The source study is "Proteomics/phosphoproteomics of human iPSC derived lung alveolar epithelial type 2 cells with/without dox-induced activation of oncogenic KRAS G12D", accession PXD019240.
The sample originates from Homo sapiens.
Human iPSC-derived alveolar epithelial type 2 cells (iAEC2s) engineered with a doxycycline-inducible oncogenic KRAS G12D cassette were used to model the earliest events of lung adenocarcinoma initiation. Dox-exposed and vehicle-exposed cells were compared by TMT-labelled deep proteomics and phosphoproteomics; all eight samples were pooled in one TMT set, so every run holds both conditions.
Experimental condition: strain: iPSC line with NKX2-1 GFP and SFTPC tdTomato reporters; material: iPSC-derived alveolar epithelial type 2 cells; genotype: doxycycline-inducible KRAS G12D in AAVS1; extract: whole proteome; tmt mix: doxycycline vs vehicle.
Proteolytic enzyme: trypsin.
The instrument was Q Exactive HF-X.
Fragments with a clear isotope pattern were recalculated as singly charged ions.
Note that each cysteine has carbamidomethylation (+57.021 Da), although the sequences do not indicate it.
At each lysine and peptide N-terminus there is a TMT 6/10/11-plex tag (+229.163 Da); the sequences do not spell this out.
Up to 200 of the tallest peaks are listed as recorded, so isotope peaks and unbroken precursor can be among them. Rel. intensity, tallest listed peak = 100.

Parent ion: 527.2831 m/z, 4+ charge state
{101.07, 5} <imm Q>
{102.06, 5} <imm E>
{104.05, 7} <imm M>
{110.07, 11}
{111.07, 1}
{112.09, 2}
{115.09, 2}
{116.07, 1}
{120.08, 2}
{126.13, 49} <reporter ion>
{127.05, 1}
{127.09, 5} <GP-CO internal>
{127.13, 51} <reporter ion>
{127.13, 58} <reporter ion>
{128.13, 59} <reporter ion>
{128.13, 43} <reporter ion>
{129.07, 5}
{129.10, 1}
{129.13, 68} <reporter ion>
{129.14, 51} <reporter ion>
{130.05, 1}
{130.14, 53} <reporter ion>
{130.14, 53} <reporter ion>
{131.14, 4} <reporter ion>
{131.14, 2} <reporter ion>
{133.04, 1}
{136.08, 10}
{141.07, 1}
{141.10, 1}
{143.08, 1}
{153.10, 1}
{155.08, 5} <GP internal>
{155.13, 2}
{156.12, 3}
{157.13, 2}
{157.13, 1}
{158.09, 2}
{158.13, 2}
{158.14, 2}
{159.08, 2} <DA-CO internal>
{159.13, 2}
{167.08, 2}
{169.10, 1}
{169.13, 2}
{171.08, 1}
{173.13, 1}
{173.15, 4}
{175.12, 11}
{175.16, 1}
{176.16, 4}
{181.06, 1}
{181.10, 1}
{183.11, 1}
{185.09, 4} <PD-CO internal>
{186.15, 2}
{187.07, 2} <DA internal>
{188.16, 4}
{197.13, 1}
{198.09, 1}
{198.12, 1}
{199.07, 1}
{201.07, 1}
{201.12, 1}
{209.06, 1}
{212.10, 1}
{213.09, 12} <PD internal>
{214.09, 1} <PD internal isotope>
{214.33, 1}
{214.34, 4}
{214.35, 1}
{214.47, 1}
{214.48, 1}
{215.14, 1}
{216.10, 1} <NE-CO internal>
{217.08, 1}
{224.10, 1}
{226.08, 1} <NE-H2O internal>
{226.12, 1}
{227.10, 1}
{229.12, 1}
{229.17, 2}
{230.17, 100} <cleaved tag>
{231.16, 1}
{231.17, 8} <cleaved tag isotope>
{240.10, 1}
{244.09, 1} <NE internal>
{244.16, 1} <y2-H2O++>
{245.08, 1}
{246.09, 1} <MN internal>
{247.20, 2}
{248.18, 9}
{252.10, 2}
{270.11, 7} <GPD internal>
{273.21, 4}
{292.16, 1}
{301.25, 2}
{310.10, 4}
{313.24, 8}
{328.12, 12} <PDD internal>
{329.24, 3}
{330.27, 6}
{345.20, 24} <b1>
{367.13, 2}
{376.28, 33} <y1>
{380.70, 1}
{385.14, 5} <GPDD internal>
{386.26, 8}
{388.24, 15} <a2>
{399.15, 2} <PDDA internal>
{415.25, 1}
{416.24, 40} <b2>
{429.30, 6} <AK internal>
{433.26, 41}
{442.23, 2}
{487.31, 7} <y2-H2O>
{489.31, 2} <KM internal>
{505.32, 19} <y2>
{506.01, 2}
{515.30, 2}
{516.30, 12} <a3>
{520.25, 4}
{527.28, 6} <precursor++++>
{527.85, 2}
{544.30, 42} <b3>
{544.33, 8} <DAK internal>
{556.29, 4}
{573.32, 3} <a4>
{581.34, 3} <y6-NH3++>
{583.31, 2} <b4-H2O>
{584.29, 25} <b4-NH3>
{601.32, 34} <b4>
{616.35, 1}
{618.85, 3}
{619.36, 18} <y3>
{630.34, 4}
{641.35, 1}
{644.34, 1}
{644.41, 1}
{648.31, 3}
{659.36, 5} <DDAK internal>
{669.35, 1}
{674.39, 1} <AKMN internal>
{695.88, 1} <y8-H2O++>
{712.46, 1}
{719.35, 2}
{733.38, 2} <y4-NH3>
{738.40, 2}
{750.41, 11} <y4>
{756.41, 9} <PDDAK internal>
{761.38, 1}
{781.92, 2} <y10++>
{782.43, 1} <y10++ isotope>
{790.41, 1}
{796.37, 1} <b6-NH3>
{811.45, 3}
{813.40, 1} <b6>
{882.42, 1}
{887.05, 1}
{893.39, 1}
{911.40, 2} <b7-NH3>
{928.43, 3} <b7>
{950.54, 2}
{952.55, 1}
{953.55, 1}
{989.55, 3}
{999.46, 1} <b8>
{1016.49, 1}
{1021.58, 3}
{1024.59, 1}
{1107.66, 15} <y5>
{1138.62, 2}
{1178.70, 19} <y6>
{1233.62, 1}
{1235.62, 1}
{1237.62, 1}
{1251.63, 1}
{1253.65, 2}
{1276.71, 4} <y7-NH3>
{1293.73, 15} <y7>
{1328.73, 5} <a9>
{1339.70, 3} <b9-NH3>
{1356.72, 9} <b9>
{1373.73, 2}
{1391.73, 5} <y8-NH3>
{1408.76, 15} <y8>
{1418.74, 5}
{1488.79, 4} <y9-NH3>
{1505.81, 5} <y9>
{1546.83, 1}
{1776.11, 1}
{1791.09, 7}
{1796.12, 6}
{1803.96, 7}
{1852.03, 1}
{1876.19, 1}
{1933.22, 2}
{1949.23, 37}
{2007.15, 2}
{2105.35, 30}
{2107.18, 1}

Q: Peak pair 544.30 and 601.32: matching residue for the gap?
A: The difference is 57.02, which corresponds to glycine (G), residue mass 57.02.

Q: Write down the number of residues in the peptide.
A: Length: 13 residues.

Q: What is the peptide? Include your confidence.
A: DAQGPDDAKMNEK [high, 99%]

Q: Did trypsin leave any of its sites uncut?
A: 1, after K9.

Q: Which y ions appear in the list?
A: y1, y2, y3, y4, y5, y6, y7, y8, y9 and y10.

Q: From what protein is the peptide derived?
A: Sister chromatid cohesion protein PDS5 homolog B (PDS5B, Q9NTI5), residues 1052 to 1064.